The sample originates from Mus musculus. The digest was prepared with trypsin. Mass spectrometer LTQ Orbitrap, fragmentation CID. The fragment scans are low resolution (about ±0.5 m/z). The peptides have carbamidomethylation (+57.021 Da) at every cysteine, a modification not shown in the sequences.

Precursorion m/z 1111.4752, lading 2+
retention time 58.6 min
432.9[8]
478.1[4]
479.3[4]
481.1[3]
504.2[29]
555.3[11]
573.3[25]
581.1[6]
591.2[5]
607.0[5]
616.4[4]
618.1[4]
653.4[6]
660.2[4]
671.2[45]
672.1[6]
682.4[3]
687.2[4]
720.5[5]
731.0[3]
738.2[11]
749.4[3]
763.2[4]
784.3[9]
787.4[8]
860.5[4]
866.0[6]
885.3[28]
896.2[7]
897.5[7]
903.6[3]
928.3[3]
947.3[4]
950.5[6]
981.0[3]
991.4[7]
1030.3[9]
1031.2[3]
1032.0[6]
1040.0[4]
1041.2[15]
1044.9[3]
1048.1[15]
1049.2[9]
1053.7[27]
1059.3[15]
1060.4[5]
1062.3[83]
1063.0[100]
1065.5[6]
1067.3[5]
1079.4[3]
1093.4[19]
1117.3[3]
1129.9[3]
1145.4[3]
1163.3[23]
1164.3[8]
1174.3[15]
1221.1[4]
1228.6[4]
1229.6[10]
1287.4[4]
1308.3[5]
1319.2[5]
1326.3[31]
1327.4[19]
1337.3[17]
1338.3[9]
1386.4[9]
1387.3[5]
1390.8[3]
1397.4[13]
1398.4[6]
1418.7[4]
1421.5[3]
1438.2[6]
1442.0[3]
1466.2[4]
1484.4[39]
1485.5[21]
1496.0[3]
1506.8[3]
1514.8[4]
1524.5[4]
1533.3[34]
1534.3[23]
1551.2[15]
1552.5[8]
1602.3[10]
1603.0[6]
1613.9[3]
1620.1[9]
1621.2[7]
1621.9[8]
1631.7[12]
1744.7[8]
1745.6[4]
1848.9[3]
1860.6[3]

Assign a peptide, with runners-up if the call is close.
AAGYDLFSAYDYTIS[Phospho]PMEK, 0.99

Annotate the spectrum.
1063.0 (precursor-H3PO4^2+) | 671.2 (y5) | 1484.4 (y12) | 1326.3 (y10) | 504.2 (y4) | 885.3 (y7) | 1163.3 (y9) | 1485.5 (y12 isotope) | 1327.4 (y10 isotope) | 1337.3 (b12) | 1041.2 (b10-H2O) | 1174.3 (b11) | 1059.3 (b10) | 1048.1 (y8) | 1397.4 (y11) | 738.2 (b7) | 784.3 (y6) | 1049.2 (y8 isotope) | 1386.4 (y12-H3PO4) | 1030.3 (y8-H2O) | 1338.3 (b12 isotope) | 787.4 (y7-H3PO4) | 1744.7 (y14) | 1164.3 (y9 isotope) | 991.4 (y17-H3PO4^2+) | 896.2 (b9) | 672.1 (y5 isotope) | 1398.4 (y11 isotope) | 1308.3 (y10-H2O) | 1060.4 (b10 isotope) | 591.2 (b6) | 1387.3 (y12-H3PO4 isotope) | 478.1 (b5) | 1745.6 (y14 isotope)

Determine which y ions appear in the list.
y4, y5, y6, y7, y8, y9, y10, y11, y12 and y14.

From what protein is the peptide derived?
Deoxyuridine 5'-triphosphate nucleotidohydrolase (Dut, Q9CQ43), residues 43 to 61.

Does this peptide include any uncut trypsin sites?
None.